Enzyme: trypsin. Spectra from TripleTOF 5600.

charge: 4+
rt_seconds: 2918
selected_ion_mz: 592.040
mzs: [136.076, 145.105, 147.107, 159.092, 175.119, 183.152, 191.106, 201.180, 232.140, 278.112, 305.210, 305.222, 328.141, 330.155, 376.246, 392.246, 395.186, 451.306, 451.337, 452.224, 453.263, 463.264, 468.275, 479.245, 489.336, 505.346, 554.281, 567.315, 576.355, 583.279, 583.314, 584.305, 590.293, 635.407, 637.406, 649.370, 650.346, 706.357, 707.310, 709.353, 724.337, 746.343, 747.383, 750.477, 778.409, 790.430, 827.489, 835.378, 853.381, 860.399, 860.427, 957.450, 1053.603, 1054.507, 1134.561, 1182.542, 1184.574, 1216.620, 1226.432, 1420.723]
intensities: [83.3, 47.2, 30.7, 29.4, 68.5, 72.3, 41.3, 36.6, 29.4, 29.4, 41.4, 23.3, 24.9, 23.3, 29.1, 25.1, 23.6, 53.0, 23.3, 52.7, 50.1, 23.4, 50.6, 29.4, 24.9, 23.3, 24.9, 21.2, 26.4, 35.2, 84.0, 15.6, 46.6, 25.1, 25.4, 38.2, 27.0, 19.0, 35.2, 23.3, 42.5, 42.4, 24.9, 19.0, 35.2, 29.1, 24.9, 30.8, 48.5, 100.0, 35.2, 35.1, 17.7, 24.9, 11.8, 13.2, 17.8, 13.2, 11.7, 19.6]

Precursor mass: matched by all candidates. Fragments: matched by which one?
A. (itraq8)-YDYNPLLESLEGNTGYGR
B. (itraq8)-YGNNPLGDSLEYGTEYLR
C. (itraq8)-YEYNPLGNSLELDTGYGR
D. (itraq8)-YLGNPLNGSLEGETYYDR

Answer A: (itraq8)-YDYNPLLESLEGNTGYGR.

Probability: 99%
Marked peaks:
136.08	imm(Y)
175.12	y1
232.14	y2
278.11	GYG internal
305.21	cleaved tag
452.22	y4
468.28	b1
707.31	y7-NH3
724.34	y7
835.38	y8-H2O
853.38	y8
860.40	b4
957.45	b5
1182.54	y11